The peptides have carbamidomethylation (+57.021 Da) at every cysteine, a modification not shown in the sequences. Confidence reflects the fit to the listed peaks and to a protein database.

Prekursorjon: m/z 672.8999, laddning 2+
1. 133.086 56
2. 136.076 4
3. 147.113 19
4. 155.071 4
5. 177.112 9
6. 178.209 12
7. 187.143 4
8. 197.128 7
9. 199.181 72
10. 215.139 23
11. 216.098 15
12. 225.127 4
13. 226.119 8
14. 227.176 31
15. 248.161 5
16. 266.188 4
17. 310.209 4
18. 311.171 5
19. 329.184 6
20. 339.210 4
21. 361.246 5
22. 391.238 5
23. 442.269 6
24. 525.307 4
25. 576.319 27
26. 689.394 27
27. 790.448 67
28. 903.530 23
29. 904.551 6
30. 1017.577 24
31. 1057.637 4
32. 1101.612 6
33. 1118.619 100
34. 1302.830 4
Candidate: LITNLTLGQMIK
Probability: 99%
Calculated mass: 1343.7847 Da
Explained intensity: 78%
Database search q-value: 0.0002
Source protein: FAST kinase domain-containing protein 4 (LOC113493386, A0A7E5VFX6)
Position in protein: 185-196
Taxon: Trichoplusia ni
Peak annotations: 1118.619 y_10; 199.181 a_2; 790.448 y_7; 227.176 b_2; 689.394 y_6; 576.319 y_5; 1017.577 y_9; 903.530 y_8; 215.139 internal-IT; 147.113 y_1; 216.098 internal-TN; 197.128 internal-IT-H2O; 329.184 internal-ITN; 1101.612 y_10-NH3; 442.269 b_4; 391.238 y_3; 311.171 internal-ITN-H2O; 187.143 internal-IT-CO; 310.209 b_3-H2O

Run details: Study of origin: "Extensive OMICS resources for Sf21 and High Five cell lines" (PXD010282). Organisms in this study: Spodoptera frugiperda and Trichoplusia ni. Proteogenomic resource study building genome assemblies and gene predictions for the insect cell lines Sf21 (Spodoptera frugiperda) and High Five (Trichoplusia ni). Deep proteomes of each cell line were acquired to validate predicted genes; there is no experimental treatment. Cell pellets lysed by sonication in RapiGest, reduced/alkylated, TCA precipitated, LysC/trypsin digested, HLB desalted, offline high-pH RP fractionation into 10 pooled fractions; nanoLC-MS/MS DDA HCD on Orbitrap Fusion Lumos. Sample conditions: strain: High Five; material: cells; extract: tryptic peptides, high pH reversed-phase prefractionated; method: MaxQuant Andromeda peak list, HCD FTMS. The proteins underwent trypsin digestion. Charge deconvolution was applied to those fragments whose charge was readable.